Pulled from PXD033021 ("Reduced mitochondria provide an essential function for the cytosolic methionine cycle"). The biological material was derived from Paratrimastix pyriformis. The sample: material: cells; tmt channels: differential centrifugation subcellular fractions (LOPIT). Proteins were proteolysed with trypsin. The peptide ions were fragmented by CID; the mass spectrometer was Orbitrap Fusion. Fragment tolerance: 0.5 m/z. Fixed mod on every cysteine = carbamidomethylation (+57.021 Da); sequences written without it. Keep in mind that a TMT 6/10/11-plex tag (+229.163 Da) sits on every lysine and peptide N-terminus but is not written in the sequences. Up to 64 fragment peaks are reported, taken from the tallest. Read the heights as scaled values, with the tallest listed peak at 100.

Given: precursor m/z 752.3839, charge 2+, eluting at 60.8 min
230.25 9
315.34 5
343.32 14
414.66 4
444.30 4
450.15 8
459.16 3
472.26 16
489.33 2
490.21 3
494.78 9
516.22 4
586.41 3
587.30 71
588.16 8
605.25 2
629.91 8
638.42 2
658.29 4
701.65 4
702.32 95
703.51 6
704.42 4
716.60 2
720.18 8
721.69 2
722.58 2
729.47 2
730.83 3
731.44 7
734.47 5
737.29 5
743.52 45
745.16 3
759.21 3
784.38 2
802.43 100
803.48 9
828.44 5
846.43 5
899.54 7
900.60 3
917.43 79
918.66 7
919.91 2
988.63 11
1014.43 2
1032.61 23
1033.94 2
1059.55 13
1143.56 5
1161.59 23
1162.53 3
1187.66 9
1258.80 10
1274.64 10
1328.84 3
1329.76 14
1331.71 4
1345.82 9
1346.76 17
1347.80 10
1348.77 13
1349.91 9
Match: LEDDGSAAAQAAR
Confidence: 99%
Modified residues: only the fixed ones
Elemental formula: C58[13C]4H103N18[15N]O24
Calculated mass: 1502.7528 Da
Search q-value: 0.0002
Taxon: Paratrimastix pyriformis
Measured neutral mass: 1502.753 Da
Order taken from the database: none
Fragment ions:
230.25 9 ?
315.34 5 a1
343.32 14 b1
414.66 4 ?
444.30 4 a2
450.15 8 ?
459.16 3 ?
472.26 16 b2
489.33 2 ?
490.21 3 ?
494.78 9 ?
516.22 4 y5
586.41 3 ?
587.30 71 y6 or b3
588.16 8 ?
605.25 2 ?
629.91 8 ?
638.42 2 ?
658.29 4 y7
701.65 4 ?
702.32 95 b4
703.51 6 b4 iso1
704.42 4 ?
716.60 2 ?
720.18 8 ?
721.69 2 ?
722.58 2 ?
729.47 2 ?
730.83 3 ?
731.44 7 a5
734.47 5 ?
737.29 5 ?
743.52 45 precursor-H2O(2+)
745.16 3 ?
759.21 3 b5
784.38 2 y9-H2O
802.43 100 y9
803.48 9 y9 iso1
828.44 5 b6-H2O
846.43 5 b6
899.54 7 ?
900.60 3 ?
917.43 79 y10
918.66 7 ?
919.91 2 ?
988.63 11 b8
1014.43 2 y11-H2O
1032.61 23 y11
1033.94 2 ?
1059.55 13 b9
1143.56 5 y12-H2O
1161.59 23 y12
1162.53 3 y12 iso1
1187.66 9 b10
1258.80 10 b11
1274.64 10 ?
1328.84 3 ?
1329.76 14 b12
1331.71 4 ?
1345.82 9 ?
1346.76 17 ?
1347.80 10 ?
1348.77 13 ?
1349.91 9 ?